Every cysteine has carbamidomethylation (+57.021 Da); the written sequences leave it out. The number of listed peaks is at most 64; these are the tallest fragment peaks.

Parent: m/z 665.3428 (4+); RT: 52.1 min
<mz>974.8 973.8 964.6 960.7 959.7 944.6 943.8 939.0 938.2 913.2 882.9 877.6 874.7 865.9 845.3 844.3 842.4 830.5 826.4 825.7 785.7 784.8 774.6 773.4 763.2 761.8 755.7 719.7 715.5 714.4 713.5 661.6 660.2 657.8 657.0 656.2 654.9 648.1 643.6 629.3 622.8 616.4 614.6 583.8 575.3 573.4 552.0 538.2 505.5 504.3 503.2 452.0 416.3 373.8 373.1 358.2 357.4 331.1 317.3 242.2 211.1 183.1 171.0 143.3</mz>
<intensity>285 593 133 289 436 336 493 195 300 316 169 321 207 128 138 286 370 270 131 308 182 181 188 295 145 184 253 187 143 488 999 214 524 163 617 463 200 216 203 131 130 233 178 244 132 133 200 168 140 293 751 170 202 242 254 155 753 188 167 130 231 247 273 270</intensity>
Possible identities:
#1 TDTRDAIPTETRYEPQAPLSVAAR	0.90
Formula: C113H184N34O40
Calculated monoisotopic mass: 2657.3409 Da
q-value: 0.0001
Precursor neutral mass: 2657.342 Da
Order taken from the database: T1-A6, P8-T9, E10-E14, P15-Q16, A22-R24
Fragment matches:
317.3	y3
357.4	y7(2+)
416.3	y4
503.2	y5
504.3	y5 isotope
616.4	y6
660.2	b6
713.5	y7
714.4	y7 isotope
773.4	b7
825.7	b14(2+)
844.3	y15(2+)
938.2	b16(2+)
943.8	y17(2+)
973.8	b17(2+)

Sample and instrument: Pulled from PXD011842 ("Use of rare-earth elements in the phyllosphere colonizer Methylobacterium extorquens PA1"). Derived from Methylorubrum extorquens PA1. Protein digestion was performed with trypsin. Mass spectrometer: Orbitrap Fusion. Fragmentation method: HCD. Fragment masses are of low resolution, good to about 0.5 m/z.